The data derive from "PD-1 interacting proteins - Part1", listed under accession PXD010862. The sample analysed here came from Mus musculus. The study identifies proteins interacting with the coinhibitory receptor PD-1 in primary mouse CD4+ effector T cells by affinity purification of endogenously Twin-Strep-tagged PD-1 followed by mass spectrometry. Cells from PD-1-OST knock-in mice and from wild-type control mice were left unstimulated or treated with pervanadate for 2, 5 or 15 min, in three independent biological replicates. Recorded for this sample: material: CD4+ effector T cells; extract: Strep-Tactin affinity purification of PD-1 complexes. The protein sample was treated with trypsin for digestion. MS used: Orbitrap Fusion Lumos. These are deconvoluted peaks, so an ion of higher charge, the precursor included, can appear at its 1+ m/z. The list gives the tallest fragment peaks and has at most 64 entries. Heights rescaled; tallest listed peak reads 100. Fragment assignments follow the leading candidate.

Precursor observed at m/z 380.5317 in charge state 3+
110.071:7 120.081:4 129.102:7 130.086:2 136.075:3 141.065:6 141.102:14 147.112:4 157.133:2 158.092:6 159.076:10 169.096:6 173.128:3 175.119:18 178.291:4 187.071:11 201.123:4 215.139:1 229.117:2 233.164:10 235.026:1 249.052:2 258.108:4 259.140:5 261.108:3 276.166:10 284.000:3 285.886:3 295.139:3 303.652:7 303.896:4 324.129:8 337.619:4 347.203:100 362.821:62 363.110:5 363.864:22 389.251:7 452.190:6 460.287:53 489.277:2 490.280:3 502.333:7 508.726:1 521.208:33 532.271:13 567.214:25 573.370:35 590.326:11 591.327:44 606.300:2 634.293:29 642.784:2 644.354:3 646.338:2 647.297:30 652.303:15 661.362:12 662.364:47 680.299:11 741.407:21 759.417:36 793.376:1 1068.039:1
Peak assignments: 175.119 y1 +R | 276.166 y2 +T | 347.203 y3 +A | 460.287 y4 +L | 573.370 y5 +L | 187.071 b2 +DA | 324.129 b3 +H | 452.190 b4 +Q | 567.214 b5 +S(+27.99) | 680.299 b6 +L | 793.376 b7 +L | 158.092 y1-NH3 | 259.140 y2-NH3 | 159.076 a2 | 652.303 a6 | 110.071 imm(H)
First choice: DAHQS(+27.99)LLATR
Confidence: 0.90
Modified residues: formylation on S5 | Error: +0.2 ppm | Matched intensity: 39% | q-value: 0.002 | Measured neutral mass: 1138.573 Da